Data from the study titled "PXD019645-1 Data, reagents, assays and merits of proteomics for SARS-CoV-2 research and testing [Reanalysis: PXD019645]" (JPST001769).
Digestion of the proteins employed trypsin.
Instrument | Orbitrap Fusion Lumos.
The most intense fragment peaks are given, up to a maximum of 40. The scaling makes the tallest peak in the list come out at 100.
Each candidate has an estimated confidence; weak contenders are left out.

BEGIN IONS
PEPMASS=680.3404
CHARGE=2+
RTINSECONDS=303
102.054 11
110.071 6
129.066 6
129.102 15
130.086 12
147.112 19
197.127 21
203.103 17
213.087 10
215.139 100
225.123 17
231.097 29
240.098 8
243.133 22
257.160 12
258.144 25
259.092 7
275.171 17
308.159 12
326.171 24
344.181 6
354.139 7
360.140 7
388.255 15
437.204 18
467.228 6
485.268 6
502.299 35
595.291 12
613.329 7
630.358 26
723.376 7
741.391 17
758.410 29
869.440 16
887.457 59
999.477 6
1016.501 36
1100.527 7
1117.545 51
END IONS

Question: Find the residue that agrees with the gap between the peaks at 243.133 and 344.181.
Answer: Observed 101.048, residue mass 101.048, matched to threonine (T).

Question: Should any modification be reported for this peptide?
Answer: Nope.

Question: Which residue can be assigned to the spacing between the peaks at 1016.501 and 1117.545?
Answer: Difference 101.044, in line with threonine (T) (residue mass 101.048).

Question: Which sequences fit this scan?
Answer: ELTEEQQNLQK - 99%

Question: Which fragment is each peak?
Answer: 102.054 (a1), 129.102 (y1-H2O), 130.086 (y1-NH3), 147.112 (y1), 203.103 (int TE-CO), 213.087 (int TE-H2O), 215.139 (a2), 225.123 (b2-H2O), 231.097 (int TE), 243.133 (b2), 257.160 (y2-H2O), 258.144 (y2-NH3), 259.092 (int EE), 275.171 (y2), 326.171 (b3-H2O), 344.181 (b3), 360.140 (int TEE), 388.255 (y3), 485.268 (y4-NH3), 502.299 (y4), 613.329 (y5-NH3), 630.358 (y5), 741.391 (y6-NH3), 758.410 (y6), 869.440 (y7-H2O), 887.457 (y7), 999.477 (y8-NH3), 1016.501 (y8), 1100.527 (y9-NH3), 1117.545 (y9)